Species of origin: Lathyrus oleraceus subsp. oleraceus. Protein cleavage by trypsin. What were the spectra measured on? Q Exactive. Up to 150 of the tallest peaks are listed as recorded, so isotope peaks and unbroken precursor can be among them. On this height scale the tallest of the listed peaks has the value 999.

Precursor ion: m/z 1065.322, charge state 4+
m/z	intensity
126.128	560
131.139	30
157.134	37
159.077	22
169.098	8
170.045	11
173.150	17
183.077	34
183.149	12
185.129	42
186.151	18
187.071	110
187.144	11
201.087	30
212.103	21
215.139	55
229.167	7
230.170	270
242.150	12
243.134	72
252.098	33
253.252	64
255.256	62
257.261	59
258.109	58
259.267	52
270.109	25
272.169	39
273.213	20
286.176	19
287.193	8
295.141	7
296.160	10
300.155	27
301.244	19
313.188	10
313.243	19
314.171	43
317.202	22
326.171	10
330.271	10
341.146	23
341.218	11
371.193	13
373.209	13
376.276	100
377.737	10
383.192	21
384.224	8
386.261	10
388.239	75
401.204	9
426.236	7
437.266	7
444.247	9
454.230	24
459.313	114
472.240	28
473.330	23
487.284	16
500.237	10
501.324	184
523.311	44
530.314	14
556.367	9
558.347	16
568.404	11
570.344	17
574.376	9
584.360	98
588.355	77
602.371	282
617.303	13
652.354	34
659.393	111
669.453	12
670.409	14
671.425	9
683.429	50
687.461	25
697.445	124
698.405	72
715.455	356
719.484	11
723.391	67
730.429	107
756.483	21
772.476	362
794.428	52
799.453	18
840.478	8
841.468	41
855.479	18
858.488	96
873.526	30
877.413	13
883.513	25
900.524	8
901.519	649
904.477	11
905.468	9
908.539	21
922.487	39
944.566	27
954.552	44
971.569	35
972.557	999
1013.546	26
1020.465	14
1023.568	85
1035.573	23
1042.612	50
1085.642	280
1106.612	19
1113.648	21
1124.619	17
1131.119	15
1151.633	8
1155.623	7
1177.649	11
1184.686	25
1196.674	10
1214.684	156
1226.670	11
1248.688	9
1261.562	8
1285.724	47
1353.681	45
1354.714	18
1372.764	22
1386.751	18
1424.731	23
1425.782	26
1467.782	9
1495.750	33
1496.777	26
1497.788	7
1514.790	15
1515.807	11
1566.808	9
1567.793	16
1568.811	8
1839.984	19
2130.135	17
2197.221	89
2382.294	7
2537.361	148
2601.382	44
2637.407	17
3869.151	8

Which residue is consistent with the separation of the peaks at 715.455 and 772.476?
The interval measures 57.021 and matches glycine (G), residue mass 57.021.

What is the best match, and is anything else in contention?
(tmt)-SAITIGEALEASALTPAGDK(tmt)PLDQSDAAAIQAAEM(ox)K(tmt)
Match probability: 0.99

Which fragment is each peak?
m/z 972.557: b8
m/z 901.519: b7
m/z 126.128: tag reporter
m/z 772.476: b6
m/z 715.455: b5
m/z 602.371: b4
m/z 1085.642: b9
m/z 230.170: cleaved tag
m/z 501.324: b3
m/z 1214.684: b10
m/z 2537.361: y21-CH4SO
m/z 697.445: b5-H2O
m/z 459.313: y2-CH4SO
m/z 659.393: y4-CH4SO
m/z 187.071: int(GE)
m/z 730.429: y5-CH4SO
m/z 376.276: y1
m/z 584.360: b4-H2O
m/z 858.488: y6-CH4SO
m/z 2197.221: y17-CH4SO
m/z 588.355: y3-CH4SO
m/z 388.239: b2
m/z 243.134: int(LE)
m/z 698.405: int(PAGDK(tmt))
m/z 723.391: y4
m/z 258.109: int(GEA)
m/z 215.139: int(IT)
m/z 794.428: y5
m/z 1042.612: y8-CH4SO
m/z 683.429: int(DK(tmt)PL)
m/z 1285.724: b11
m/z 2601.382: y21
m/z 523.311: y2
m/z 954.552: b8-H2O
m/z 314.171: int(EAL)
m/z 185.129: int(AI)
m/z 922.487: y6
m/z 157.134: int(AI-CO)
m/z 971.569: y7-CH4SO
m/z 652.354: y3
m/z 183.077: int(EA-H2O)
m/z 201.087: int(EA)
m/z 131.139: tag reporter
m/z 873.526: a7
m/z 300.155: int(IGE)
m/z 944.566: a8
m/z 1425.782: b13-H2O
m/z 1184.686: y10-CH4SO
m/z 883.513: b7-H2O
m/z 687.461: a5
m/z 454.230: int(PLDQ)
m/z 341.146: int(PAGD)
m/z 1035.573: y7
m/z 473.330: a3
m/z 317.202: b1
m/z 159.077: int(AS)
m/z 1372.764: b12
m/z 1113.648: y9-CH4SO
m/z 286.176: int(AIT)
m/z 1106.612: y8
m/z 1386.751: y12-CH4SO
m/z 570.344: int(DK(tmt)P)
m/z 1131.119: y17²⁺
m/z 530.314: int(GDK(tmt))
m/z 371.193: int(IGEA)
m/z 373.209: int(SALT)
m/z 242.150: int(IQ)
m/z 1177.649: y9
m/z 568.404: int(K(tmt)PL)
m/z 187.144: int(IT-CO)
m/z 904.477: y6-H2O
m/z 326.171: int(PLD)
m/z 1196.674: b10-H2O
m/z 296.160: int(EAL-H2O)
m/z 313.188: int(AIQ)
m/z 574.376: a4
m/z 905.468: y6-NH3
m/z 1248.688: y10
m/z 401.204: int(TIGE)
m/z 169.098: int(PA)
m/z 384.224: int(AAIQ)